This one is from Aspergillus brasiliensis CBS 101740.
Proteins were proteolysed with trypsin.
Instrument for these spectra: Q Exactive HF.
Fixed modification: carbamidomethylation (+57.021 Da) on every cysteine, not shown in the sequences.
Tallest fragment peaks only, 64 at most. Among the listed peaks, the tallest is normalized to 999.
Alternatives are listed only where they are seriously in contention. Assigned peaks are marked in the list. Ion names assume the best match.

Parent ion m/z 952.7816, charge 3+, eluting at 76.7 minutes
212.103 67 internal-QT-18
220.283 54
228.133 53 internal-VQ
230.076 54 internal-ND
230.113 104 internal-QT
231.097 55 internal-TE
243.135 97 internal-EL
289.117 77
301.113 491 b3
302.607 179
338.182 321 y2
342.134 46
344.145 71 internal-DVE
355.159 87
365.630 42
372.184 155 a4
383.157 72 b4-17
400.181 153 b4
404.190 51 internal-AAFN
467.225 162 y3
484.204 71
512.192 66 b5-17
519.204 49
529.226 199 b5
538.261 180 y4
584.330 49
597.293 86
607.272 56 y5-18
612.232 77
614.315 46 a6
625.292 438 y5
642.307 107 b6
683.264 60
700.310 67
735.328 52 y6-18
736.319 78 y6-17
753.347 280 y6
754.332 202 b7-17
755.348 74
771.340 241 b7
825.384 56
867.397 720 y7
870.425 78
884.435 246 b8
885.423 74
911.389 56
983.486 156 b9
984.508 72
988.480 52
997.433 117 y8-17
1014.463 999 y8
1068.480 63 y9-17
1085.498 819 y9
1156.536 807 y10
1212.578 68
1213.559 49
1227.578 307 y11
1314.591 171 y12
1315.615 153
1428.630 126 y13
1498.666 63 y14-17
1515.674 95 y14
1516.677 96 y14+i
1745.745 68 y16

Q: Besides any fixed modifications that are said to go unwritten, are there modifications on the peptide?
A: Modifications to report: none.

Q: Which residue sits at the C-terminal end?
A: Arginine (R).

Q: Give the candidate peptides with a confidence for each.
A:
* ANDVELELVQTESNSAAAFNQSAEYR [0.99]

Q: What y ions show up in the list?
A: y2, y3, y4, y5, y6, y7, y8, y9, y10, y11, y12, y13, y14 and y16.

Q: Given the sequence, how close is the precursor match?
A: Calc. m/z 952.7809, error +0.7 ppm.

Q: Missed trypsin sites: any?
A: It has none.